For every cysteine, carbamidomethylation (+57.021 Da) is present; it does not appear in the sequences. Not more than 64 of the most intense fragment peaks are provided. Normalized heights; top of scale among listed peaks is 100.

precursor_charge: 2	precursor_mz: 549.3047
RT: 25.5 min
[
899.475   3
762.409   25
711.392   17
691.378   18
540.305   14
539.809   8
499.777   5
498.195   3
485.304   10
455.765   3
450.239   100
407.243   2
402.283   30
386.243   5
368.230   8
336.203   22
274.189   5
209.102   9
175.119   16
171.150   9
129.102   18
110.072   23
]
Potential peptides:
1) VVHASSDVRK, 99%
PTMs: none
Formula: C46H80N16O15
Calculated monoisotopic mass: 1096.5989 Da
Precursor mass error: -3.7 ppm
Share of listed intensity explained: 79%
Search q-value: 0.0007
What each peak is:
[
899.475   3 [y_8]
762.409   25 [y_7]
711.392   17 [none]
691.378   18 [y_6]
540.305   14 [p-H2O²⁺]
539.809   8 [none]
499.777   5 [y_9²⁺]
498.195   3 [none]
485.304   10 [none]
455.765   3 [none]
450.239   100 [y_8²⁺]
407.243   2 [b_4]
402.283   30 [y_3]
386.243   5 [none]
368.230   8 [none]
336.203   22 [b_3]
274.189   5 [none]
209.102   9 [internal HA]
175.119   16 [none]
171.150   9 [a_2]
129.102   18 [y_1-H2O]
110.072   23 [imm. H]
]

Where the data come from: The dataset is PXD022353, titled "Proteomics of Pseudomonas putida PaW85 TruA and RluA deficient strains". Species: Pseudomonas putida KT2440. Conditions of this sample: strain: PaW85 (KT2440 isogenic); material: whole cells; genotype: rluA deletion; medium: M9 glucose + casamino acids; time: mid-log phase. enzyme=trypsin. Instrument: LTQ Orbitrap XL.